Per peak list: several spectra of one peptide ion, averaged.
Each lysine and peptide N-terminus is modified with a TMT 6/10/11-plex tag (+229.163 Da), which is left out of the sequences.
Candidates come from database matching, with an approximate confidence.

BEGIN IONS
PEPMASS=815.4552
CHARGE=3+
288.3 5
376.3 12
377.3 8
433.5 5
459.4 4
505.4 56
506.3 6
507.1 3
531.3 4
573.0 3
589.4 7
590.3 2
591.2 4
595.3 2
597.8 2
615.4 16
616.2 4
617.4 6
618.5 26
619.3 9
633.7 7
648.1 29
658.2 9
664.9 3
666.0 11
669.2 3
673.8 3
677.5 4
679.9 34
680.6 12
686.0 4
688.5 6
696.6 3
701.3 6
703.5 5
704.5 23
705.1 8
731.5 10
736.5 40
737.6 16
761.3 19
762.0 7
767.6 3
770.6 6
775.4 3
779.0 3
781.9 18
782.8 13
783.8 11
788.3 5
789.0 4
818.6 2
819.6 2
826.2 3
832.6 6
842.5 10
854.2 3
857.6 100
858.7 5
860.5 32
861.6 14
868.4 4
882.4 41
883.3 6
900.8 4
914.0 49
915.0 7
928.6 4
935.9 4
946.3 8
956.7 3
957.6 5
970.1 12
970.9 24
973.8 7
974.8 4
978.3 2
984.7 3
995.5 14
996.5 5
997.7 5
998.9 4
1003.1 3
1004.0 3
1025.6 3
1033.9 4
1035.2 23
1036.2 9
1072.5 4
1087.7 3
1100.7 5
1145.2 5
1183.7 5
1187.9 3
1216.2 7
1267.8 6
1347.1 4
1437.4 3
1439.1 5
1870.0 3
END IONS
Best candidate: AFM[Oxidation]TADLPHELIELLEK
Probability correct: 99%
PTMs: oxidation on M3
Calculated mass: 2443.3438 Da
Explained intensity: 56%
Bonds covered: 11 of 16
Order not shown by the fragments: A1-M3, T4-D6, P8-H9
Assigned peaks: y1+ (376.3) | y2+ (505.4) | y2+ 13C (506.3) | b3+ (595.3) | b9++ (615.4) | y3+ (618.5) | y3+ 13C (619.3) | b10++ (679.9) | y4+ (731.5) | b11++ (736.5) | y11++ (781.9) | y5-H2O+ (842.5) | b13++ (857.6) | y5+ (860.5) | y5+ 13C (861.6) | b6+ (882.4) | b6+ 13C (883.3) | b14++ (914.0) | b15++ (970.9) | y6+ (973.8) | y6+ 13C (974.8) | b7+ (995.5) | b7+ 13C (996.5) | b16++ (1035.2)

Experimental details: Sample organism: Zea mays. Tandem mass spectra were obtained by CID. Fragment tolerance: 0.5 m/z.